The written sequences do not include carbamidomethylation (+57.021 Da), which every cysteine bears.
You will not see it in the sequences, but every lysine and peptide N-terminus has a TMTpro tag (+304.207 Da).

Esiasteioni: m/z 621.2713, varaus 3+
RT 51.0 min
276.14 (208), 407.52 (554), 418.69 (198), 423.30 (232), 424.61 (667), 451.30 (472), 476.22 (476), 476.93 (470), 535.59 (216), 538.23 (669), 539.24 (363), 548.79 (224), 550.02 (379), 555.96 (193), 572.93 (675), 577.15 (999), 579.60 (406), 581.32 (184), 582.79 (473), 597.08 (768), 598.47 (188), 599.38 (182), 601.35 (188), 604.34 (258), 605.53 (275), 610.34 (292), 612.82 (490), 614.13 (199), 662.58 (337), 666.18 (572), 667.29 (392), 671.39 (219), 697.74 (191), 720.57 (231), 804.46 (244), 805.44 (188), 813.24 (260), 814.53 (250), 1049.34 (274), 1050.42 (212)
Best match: EFES[Phospho]GDFQDFTR 99%
Molecular formula: C73[13C]7H114N17[15N]2O30P | Theoretical neutral mass: 1860.7892 Da | Precursor error: +1.5 ppm | Bond coverage: 7 of 11 | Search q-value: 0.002 | From protein: Synergin gamma (Synrg, Q5SV85) | Residues: 971-982 | Taxon: Mus musculus | Measured neutral mass: 1860.792 Da
Labelled peaks: y2 276.14; y6++ 407.52; y3 423.30; b6-H3PO4++ 476.22; y4 538.23; b7-H3PO4++ 550.02; y9++ 577.15; b2 581.32; b8-H3PO4++ 614.13; b8++ 662.58; y5 666.18; b9-H3PO4++ 671.39; b9++ 720.57; y6 813.24; b6 1049.34; b6 M+1 1050.42

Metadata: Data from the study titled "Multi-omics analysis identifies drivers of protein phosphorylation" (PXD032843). The biological material was derived from Mus musculus. Cleavage enzyme: Lys-C. Precursors were fragmented using CID. Fragment masses are of low resolution, good to about 0.5 m/z.